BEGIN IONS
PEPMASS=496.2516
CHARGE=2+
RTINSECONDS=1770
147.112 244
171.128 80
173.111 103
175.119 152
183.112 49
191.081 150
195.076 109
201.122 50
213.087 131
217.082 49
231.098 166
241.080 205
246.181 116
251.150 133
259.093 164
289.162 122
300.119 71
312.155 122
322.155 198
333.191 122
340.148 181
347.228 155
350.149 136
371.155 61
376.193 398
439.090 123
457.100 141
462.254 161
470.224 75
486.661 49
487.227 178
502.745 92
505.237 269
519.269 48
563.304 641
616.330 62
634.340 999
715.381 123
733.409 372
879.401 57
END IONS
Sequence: EEVATDTVK [firm, 99%]
Calculated mass: 990.4870 Da
Error: +1.7 ppm
Intensity explained: 53%
Bond coverage: 7 of 8
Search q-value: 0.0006
Measured neutral mass: 990.489 Da
Ion assignments:
ion	m/z
y1	147.112
y2	246.181
y3	347.228
y4	462.254
y5	563.304
y6	634.340
y7	733.409
b2	259.093
y6-H2O	616.330
b2-H2O	241.080
b3-H2O	340.148
a2	231.098
int(TV-H2O)	183.112
int(TV)	201.122
int(TD)	217.082

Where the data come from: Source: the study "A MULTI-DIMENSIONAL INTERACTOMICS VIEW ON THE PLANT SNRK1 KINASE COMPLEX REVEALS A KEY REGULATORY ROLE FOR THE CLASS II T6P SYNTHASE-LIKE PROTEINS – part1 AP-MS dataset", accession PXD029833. Species of origin: Arabidopsis thaliana. The digestion used trypsin.